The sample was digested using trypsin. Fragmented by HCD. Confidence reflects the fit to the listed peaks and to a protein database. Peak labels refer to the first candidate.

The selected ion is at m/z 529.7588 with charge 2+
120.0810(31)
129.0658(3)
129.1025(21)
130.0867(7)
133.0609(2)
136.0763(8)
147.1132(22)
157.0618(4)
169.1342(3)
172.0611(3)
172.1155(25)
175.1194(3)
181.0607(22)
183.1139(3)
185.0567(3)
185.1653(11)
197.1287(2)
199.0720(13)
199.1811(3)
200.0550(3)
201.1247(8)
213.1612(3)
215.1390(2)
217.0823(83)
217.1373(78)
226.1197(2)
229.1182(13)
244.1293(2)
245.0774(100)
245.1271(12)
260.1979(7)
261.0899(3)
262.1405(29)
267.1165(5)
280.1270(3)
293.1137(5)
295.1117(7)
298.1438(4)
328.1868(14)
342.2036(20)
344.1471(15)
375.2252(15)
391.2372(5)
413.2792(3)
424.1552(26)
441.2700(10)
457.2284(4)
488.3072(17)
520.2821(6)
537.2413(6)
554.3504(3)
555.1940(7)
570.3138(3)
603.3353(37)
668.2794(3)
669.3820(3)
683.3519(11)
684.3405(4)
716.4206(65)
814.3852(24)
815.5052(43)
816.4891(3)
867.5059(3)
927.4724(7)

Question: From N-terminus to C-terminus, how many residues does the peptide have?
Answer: 8 residues long.

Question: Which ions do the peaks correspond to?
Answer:
  147.1132 y1
  260.1979 y2
  391.2372 y3
  520.2821 y4
  683.3519 y5
  814.3852 y6
  927.4724 y7
  668.2794 b5
  129.1025 y1-H2O
  130.0867 y1-NH3
  217.1373 a2
  424.1552 internal MYE
  537.2413 internal IMYE
  555.1940 internal MYEM
  136.0763 imm. Y

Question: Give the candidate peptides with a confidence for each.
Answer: MIMYEMIK, very strong
Apparently also in the isolation window: DEVIDLIDK/2 at m/z 530.28, with b2 245.0774, y2 262.1405, b3 344.1471, y3 375.2252, b4 457.2284, y4 488.3072, y5 603.3353, y6 716.4206